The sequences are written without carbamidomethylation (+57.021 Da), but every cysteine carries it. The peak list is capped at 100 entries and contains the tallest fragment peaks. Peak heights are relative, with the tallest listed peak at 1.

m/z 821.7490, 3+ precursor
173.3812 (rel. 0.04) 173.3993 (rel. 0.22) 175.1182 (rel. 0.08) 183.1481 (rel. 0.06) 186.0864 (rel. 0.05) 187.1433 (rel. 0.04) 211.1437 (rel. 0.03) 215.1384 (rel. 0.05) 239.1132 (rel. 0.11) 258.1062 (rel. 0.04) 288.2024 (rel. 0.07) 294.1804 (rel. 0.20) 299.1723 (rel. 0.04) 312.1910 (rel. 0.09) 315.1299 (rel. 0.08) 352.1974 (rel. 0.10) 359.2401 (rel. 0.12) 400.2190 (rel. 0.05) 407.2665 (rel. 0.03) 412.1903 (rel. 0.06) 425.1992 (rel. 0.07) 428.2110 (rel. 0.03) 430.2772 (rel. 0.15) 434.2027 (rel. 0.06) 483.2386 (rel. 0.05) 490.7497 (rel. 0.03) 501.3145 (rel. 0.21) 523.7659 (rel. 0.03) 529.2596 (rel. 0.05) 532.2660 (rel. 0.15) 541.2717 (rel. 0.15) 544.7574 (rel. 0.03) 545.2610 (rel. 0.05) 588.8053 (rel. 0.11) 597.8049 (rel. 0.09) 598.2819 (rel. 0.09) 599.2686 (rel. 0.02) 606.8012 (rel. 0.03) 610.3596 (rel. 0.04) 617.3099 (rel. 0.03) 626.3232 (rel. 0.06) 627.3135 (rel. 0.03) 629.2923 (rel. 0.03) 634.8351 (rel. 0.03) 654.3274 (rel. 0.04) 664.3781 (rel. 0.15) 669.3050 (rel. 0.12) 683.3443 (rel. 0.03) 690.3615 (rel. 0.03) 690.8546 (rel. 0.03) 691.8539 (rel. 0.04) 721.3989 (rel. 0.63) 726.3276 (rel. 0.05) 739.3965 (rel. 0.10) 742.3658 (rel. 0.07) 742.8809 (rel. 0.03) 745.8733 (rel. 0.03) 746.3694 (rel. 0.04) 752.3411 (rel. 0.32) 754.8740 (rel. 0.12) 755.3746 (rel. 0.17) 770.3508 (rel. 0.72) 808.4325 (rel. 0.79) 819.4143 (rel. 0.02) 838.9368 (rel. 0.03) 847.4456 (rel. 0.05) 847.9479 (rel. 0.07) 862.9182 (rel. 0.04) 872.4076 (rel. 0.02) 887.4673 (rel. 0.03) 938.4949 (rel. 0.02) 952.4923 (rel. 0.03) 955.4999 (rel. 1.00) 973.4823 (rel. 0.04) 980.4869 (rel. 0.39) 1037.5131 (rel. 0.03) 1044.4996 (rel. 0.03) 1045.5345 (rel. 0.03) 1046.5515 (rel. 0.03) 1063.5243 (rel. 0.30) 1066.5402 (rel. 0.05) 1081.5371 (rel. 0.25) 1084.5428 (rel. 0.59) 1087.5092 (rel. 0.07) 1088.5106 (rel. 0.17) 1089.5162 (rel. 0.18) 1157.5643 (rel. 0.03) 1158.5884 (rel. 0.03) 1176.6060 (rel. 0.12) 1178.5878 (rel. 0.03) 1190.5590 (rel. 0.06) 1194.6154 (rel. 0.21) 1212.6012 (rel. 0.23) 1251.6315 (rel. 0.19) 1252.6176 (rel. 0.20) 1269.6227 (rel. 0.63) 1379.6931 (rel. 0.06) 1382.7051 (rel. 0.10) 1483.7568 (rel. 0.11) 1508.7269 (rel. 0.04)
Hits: {"THLMDATPITLGQEFSGYAAAIR": "99%"}
Modifications: none | Chemical formula: C109H171N29O34S | Mass error: -0.5 ppm | Share of listed intensity explained: 86% | From protein: Fumarate hydratase class II (fumC, A0A0D8FX52) | Protein's organism: Ferrimicrobium acidiphilum | Order taken from the database: T1-H2, D5-A6
Annotated peaks: y1 (175.12), int(PI-CO) (183.15), int(GQ) (186.09), int(IT-CO) (187.14), int(PI) (211.14), int(IT) (215.14), b2 (239.11), int(QE) (258.11), y2 (288.20), int(TPI-H2O) (294.18), int(LGQ) (299.17), int(TPI) (312.19), int(GQE) (315.13), b3 (352.20), y3 (359.24), int(TLGQ) (400.22), b8-H2O(2+) (425.20), int(LGQE) (428.21), y4 (430.28), b8(2+) (434.20), b4 (483.24), b9(2+) (490.75), y5 (501.31), b10-H2O(2+) (532.27), b10(2+) (541.27), b11-H2O(2+) (588.81), b11(2+) (597.80), y11-NH3(2+) (598.28), y11(2+) (606.80), int(PITLGQ) (610.36), b12-H2O(2+) (617.31), b12(2+) (626.32), y6 (664.38), b6 (669.31), y13-NH3(2+) (683.34), b13(2+) (690.36), y13(2+) (691.85), y7 (721.40), b14-H2O(2+) (745.87), b14-NH3(2+) (746.37), b7-H2O (752.34), b14(2+) (754.87), b14(2+)+i (755.37), b7 (770.35), y8 (808.43), b15-H2O(2+) (819.41), y16-NH3(2+) (838.94), y16(2+) (847.45), y16(2+)+i (847.95), b16-H2O(2+) (862.92), a9 (952.49), y9 (955.50), b9 (980.49), b20-NH3(2+) (1044.50), b10-H2O (1063.52), y10-H2O (1066.54), b10 (1081.54), y10 (1084.54), b21(2+) (1088.51), b11-H2O (1176.61), b11 (1194.62), y11 (1212.60), b12 (1251.63), y12 (1269.62), b13 (1379.69), y13 (1382.71), y14 (1483.76), b14 (1508.73)

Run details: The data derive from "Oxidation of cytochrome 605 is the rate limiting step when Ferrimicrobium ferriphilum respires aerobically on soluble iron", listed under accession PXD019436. The sample was obtained from Ferrimicrobium acidiphilum DSM 19497. Recorded for this sample: run type: fraction series; strain: DSM 19497; material: cells; fraction: basic reverse phase fraction 02. The digest was prepared with trypsin. Acquisition: HCD on Orbitrap Fusion.